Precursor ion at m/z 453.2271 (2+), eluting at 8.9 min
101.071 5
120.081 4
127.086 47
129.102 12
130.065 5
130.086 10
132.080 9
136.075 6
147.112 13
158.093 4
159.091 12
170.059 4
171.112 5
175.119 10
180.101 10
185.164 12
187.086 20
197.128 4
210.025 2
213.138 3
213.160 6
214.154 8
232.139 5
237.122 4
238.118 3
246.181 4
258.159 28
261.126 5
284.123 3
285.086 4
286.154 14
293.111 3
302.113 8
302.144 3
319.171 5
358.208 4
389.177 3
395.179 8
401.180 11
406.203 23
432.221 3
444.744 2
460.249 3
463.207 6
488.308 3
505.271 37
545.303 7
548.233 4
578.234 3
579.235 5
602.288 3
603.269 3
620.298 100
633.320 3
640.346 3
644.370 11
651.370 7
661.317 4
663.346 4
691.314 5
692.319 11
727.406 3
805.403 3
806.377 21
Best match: VWDVSSGR
Estimated probability: 0.99
Lower-ranked matches: none
Mods: none
Monoisotopic mass: 904.4403 Da
Bonds covered: 7 of 7
Source protein: Eukaryotic translation initiation factor 3 subunit I (eif3I, Q54MT0)
Position in protein: 77-84
Protein's organism: Dictyostelium discoideum
Order not fixed by the main ion series: none
What each peak is:
y6	620.298
y5	505.271
a2	258.159
y4	406.203
y7	806.377
b2	286.154
Imm-W	159.091
b3	401.180
y1	175.119
int WD	302.113
y7-NH3²⁺	395.179
y2	232.139
y3	319.171
y1-NH3	158.093
y4-NH3	389.177
y6-H2O	602.288
y6-NH3	603.269
y3-NH3	302.144

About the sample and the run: Organisms in this study: Dictyostelium discoideum and Salmonella enterica subsp. enterica serovar Typhimurium str. 14028S. Proteins were proteolysed with trypsin. Note that the data were acquired on Q Exactive with HCD fragmentation.